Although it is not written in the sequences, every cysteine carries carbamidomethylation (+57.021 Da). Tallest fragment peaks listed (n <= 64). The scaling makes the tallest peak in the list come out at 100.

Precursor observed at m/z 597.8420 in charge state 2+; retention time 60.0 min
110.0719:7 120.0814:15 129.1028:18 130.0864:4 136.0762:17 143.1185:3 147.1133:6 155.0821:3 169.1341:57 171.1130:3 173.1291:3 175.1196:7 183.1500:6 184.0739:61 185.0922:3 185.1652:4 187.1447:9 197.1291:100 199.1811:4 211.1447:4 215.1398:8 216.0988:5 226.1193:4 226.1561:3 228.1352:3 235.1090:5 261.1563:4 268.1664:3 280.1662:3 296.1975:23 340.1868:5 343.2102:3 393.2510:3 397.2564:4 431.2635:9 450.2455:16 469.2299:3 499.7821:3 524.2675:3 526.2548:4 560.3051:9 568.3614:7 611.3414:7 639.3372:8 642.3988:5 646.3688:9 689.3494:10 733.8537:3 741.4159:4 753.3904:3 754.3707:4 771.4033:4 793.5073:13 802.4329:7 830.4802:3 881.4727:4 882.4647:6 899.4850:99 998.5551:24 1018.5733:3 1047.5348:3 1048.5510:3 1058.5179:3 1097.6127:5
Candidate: PVVPLEEGLNK [99%]
Modifications: none
Calculated mass: 1193.6656 Da
Share of listed intensity explained: 64%
Cleavages seen: 8 of 10
Protein match: UDP-glucuronic acid decarboxylase 1 (UXS1, Q8NBZ7)
Residues: 376-386
Organism: Homo sapiens
Precursor neutral mass: 1193.669 Da
Residues the ladder does not order: P1-V2, G8-L9
Ion assignments:
- y_1-H2O, 129.1028
- y_1-NH3, 130.0864
- internal GL-CO, 143.1185
- y_1, 147.1133
- a_2, 169.1341
- internal GL, 171.1130
- internal PL-CO, 183.1500
- b_2, 197.1291
- internal PL, 211.1447
- internal LN, 228.1352
- y_2, 261.1563
- b_3, 296.1975
- internal PLE, 340.1868
- b_4, 393.2510
- y_4, 431.2635
- y_8^2+, 450.2455
- internal PLEE, 469.2299
- y_9^2+, 499.7821
- internal PLEEG, 526.2548
- y_5, 560.3051
- internal PLEEGL, 639.3372
- y_6, 689.3494
- y_7, 802.4329
- y_8-H2O, 881.4727
- y_8-NH3, 882.4647
- y_8, 899.4850
- y_9, 998.5551

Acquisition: This one is from Homo sapiens. Frag. method: HCD.